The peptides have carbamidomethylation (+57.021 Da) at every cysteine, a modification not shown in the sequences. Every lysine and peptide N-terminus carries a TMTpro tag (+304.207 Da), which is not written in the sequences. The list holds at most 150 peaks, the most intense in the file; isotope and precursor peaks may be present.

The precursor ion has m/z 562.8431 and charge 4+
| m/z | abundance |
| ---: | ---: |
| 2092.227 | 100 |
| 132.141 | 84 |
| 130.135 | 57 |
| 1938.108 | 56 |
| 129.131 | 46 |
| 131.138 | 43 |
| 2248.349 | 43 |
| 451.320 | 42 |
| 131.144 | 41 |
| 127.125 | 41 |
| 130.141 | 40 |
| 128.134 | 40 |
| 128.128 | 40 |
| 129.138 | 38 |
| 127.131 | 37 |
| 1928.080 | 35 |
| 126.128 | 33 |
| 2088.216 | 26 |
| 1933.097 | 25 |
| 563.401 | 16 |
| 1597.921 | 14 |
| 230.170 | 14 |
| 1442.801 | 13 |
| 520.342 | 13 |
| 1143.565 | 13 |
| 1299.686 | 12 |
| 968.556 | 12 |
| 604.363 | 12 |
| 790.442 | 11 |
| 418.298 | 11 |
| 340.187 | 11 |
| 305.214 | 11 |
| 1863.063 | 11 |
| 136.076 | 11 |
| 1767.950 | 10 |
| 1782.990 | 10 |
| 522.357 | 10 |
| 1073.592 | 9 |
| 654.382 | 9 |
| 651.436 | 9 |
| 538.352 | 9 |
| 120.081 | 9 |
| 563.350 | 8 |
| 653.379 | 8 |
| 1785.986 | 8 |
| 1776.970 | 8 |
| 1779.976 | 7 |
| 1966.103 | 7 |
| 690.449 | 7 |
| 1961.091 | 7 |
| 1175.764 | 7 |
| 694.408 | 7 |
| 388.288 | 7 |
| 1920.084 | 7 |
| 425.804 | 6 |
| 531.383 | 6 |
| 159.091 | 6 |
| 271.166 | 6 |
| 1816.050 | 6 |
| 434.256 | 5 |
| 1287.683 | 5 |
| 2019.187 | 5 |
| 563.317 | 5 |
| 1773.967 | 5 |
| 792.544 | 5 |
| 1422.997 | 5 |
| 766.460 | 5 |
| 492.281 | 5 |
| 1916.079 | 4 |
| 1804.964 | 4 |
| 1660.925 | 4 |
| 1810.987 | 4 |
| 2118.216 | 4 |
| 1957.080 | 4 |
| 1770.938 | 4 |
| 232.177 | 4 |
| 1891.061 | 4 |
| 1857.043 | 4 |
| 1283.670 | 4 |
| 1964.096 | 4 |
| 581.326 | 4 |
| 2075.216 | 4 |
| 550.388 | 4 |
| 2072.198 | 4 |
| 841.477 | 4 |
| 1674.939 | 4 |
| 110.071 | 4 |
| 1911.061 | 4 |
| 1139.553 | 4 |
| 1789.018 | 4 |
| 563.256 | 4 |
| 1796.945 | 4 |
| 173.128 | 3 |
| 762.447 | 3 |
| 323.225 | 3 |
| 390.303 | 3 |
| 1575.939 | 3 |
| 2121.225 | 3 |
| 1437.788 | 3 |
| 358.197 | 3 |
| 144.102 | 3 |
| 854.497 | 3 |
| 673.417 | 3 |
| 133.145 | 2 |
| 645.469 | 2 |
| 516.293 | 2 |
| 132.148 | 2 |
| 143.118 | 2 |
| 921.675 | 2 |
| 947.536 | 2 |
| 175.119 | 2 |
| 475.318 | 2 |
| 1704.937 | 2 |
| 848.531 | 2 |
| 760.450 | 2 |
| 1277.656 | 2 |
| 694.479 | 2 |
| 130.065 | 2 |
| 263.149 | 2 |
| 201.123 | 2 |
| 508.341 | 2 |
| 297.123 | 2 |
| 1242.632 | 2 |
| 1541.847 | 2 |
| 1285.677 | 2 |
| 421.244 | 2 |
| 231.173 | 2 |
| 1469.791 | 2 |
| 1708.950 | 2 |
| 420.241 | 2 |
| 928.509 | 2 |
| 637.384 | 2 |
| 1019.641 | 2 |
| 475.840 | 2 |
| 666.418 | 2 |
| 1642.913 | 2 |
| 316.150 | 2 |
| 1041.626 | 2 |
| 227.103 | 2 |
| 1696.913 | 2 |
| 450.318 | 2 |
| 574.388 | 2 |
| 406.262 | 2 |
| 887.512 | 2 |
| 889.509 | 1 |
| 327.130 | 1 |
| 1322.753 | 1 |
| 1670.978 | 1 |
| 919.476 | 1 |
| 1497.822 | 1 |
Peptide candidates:
- LKVPEWVDTVK with a sodium ion in place of a proton (+21.982 Da) (unlocalised) [weak, 40%]
Interpreted peaks: tag reporter (126.128) | tag reporter (127.125) | tag reporter (127.131) | tag reporter (128.128) | tag reporter (128.134) | tag reporter (129.131) | tag reporter (129.138) | tag reporter (130.135) | tag reporter (130.141) | tag reporter (131.138) | tag reporter (131.144) | tag reporter (132.141) | tag reporter (132.148) | tag reporter (133.145) | immonium W (159.091) | cleaved tag (305.214) | a1 (390.303) | b1 (418.298) | b2^2 (425.804) | y1 (451.320) | y2 (550.388) | y3 (651.436) | b9-NH3^2 (841.477) | y5 (887.512) | a3 (921.675) | y6 (1073.592) | b5 (1175.764) | y8 (1299.686) | b8 (1597.921) | precursor (2248.349)

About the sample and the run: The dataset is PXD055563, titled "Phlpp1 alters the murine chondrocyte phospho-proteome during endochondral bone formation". The biological material was derived from Mus musculus. Cleaved with trypsin. Which instrument? Orbitrap Fusion Lumos.